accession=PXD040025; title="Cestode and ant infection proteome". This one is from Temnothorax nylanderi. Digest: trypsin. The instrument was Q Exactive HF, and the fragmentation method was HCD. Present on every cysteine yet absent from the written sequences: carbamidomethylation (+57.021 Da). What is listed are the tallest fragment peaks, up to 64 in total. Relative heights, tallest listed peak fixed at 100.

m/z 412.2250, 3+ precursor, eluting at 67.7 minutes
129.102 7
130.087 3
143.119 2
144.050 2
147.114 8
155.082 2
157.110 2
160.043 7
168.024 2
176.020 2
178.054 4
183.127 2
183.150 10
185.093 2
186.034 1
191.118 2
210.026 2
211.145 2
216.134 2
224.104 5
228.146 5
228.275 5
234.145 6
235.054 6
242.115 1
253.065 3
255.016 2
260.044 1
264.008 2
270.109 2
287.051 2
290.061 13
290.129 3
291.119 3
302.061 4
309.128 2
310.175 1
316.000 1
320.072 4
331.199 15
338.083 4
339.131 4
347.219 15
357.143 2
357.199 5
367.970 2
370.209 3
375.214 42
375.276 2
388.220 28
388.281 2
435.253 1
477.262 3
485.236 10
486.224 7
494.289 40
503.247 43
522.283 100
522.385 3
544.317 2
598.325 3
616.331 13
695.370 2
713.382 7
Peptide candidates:
- RAFFPLN[+0.9840]GPSK, probability 99%
Calculated mass: 1233.6506 Da
Precursor mass error: +2.1 ppm
Intensity explained: 79%
Bonds covered: 9 of 10
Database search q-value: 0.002
Precursor neutral mass: 1233.653 Da
Stretches of unproven order: R1-A2
Assignments: 129.102 y1-H2O+, 130.087 y1-NH3+, 147.114 y1+, 155.082 int. GP, 183.150 int. PL-CO, 185.093 int. PS, 211.145 int. PL, 216.134 y2-H2O+, 224.104 int. GPS-H2O, 228.146 b2+, 234.145 y2+, 242.115 int. GPS, 270.109 int. N[+0.9840]GP, 310.175 b5++, 331.199 y3+, 347.219 a3+, 357.143 int. N[+0.9840]GPS, 357.199 y7++, 370.209 y4-H2O+, 375.214 b3+, 388.220 y4+, 485.236 y5-H2O+, 486.224 y5-NH3+, 494.289 a4+, 503.247 y5+, 522.283 b4+, 598.325 y6-H2O+, 616.331 y6+, 695.370 y7-H2O+, 713.382 y7+